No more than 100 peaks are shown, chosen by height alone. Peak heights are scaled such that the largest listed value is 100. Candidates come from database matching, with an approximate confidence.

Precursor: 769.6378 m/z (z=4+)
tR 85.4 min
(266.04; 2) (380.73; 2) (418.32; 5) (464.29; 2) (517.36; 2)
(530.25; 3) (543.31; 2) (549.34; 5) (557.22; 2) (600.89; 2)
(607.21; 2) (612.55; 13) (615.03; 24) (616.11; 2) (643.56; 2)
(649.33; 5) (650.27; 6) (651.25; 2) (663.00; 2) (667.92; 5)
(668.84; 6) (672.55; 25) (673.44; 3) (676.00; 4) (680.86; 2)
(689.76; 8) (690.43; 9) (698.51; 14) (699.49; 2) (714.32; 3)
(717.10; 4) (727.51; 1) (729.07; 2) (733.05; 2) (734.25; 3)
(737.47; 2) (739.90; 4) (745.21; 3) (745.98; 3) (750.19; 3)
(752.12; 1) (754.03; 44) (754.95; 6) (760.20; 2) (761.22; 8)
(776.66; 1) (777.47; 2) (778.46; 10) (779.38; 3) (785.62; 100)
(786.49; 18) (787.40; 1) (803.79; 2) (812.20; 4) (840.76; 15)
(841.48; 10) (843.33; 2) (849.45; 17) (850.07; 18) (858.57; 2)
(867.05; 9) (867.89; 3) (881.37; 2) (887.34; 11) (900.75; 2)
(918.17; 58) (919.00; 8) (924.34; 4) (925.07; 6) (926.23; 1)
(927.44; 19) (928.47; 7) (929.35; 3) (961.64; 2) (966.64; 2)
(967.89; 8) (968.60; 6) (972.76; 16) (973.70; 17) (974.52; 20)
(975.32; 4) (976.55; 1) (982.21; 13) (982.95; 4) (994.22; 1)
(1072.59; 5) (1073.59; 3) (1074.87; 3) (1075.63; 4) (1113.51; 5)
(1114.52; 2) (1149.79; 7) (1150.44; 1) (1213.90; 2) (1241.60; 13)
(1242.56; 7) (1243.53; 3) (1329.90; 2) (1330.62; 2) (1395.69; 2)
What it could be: {"(tmtpro)-IMTQC(mmts)WQHQPEDRPNFAIILER": "secure, 99%"}
Modifications: a TMTpro tag on the N-terminus and methylthio (MMTS) blocking on C5
Molecular formula: C129[13C]7H212N36[15N]2O37S3
Calculated mass: 3074.5213 Da
Error: +0.2 ppm
Share of listed intensity explained: 60%
Backbone bonds with an ion: 17 of 21
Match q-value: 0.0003
Protein match: ALK tyrosine kinase receptor (ALK, Q9UM73)
Measured neutral mass: 3074.522 Da
Order taken from the database: P10-E11, P14-F16, L20-E21
Peak annotations:
418.32 b1
530.25 y4
549.34 b2
612.55 y15^3
615.03 y10^2
643.56 y5
650.27 b3
651.25 b3 isotope
672.55 y11^2
714.32 y6
754.03 b9^2
778.46 b4
779.38 b4 isotope
785.62 y13^2
840.76 y14-18^2 or y14-17^2
849.45 y14^2
867.05 b11^2
887.34 b19^3
918.17 y15^2
924.34 b12^2
927.44 b5
928.47 b5 isotope
967.89 b21^3
982.21 y16^2
1072.59 y9
1073.59 y9 isotope
1113.51 b6
1114.52 b6 isotope
1149.79 y18^2
1241.60 b7
1242.56 b7 isotope

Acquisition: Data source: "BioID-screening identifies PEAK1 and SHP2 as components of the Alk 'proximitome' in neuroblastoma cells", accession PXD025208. The biological source of the sample is Homo sapiens. Recorded for this sample: strain: neuroblastoma cell line expressing inducible ALK-BirA*; material: cells; extract: streptavidin pull-down of biotinylated proteins. Protein digestion was performed with trypsin. Tandem mass spectra were obtained on Orbitrap Fusion Lumos by means of CID fragmentation. Expect fragment mass errors of up to 0.5 m/z.